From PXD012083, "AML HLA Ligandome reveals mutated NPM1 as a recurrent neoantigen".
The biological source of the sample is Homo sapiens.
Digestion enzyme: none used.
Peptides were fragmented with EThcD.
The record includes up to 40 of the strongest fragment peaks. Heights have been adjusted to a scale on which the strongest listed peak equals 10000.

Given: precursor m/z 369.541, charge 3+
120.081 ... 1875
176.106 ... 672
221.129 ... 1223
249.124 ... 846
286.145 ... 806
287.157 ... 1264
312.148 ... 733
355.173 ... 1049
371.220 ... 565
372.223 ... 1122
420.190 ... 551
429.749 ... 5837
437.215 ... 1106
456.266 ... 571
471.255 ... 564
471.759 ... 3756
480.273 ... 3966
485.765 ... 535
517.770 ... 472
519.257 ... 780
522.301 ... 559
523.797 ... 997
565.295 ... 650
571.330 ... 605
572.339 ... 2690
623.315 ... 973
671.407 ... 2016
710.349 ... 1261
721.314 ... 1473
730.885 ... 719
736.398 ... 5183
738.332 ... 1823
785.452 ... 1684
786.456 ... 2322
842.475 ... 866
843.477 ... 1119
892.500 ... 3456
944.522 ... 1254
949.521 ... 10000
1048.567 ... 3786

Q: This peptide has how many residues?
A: Its length is 10 residues.

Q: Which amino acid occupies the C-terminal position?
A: That is arginine (R).

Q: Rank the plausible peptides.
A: FTGNVSIRGR [high]

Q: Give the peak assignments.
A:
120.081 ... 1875 [imm F]
176.106 ... 672 [unknown]
221.129 ... 1223 [a2]
249.124 ... 846 [b2]
286.145 ... 806 [unknown]
287.157 ... 1264 [unknown]
312.148 ... 733 [unknown]
355.173 ... 1049 [unknown]
371.220 ... 565 [unknown]
372.223 ... 1122 [z3]
420.190 ... 551 [b4]
429.749 ... 5837 [y8^2]
437.215 ... 1106 [c4]
456.266 ... 571 [unknown]
471.255 ... 564 [unknown]
471.759 ... 3756 [y9-17^2]
480.273 ... 3966 [y9^2]
485.765 ... 535 [unknown]
517.770 ... 472 [unknown]
519.257 ... 780 [b5]
522.301 ... 559 [unknown]
523.797 ... 997 [unknown]
565.295 ... 650 [unknown]
571.330 ... 605 [y5-17]
572.339 ... 2690 [z5]
623.315 ... 973 [c6]
671.407 ... 2016 [z6]
710.349 ... 1261 [unknown]
721.314 ... 1473 [unknown]
730.885 ... 719 [unknown]
736.398 ... 5183 [c7]
738.332 ... 1823 [unknown]
785.452 ... 1684 [z7]
786.456 ... 2322 [z7+1]
842.475 ... 866 [z8]
843.477 ... 1119 [z8+1]
892.500 ... 3456 [c8]
944.522 ... 1254 [z9+1]
949.521 ... 10000 [c9]
1048.567 ... 3786 [unknown]

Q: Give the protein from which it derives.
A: Small ribosomal subunit protein uS17 (RPS11, P62280), residues 62 to 71.